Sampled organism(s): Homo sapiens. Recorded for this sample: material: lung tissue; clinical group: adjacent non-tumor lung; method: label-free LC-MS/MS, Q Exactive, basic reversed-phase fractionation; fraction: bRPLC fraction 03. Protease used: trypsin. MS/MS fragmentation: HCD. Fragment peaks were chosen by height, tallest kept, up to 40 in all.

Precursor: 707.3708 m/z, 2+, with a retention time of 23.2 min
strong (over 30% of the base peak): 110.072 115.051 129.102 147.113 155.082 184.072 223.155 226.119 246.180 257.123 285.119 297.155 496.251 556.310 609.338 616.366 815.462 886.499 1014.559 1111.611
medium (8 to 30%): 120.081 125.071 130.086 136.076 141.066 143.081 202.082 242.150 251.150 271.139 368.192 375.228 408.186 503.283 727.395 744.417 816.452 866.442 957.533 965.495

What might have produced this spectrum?
(carb)-ASTPGAAAQIQEVK
How sure: 99%

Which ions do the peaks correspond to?
115.051,b1
129.102,y1-H2O
130.086,y1-NH3
143.081,internal AA
147.113,y1
155.082,internal PG
184.072,b2-H2O
202.082,b2
226.119,internal PGA
242.150,internal QI
246.180,y2
271.139,internal AAQ
285.119,b3-H2O
297.155,internal PGAA
368.192,internal PGAAA
375.228,y3
496.251,internal PGAAAQ
503.283,y4
556.310,y11++
616.366,y5
727.395,y6-NH3
744.417,y6
815.462,y7
886.499,y8
957.533,y9
1014.559,y10
1111.611,y11

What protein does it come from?
Band 3 anion transport protein (SLC4A1, P02730), residues 744 to 757.

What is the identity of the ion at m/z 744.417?
m/z 744.417 is labelled y6, which refers to the last 6 residues (QIQEVK), charge 1+.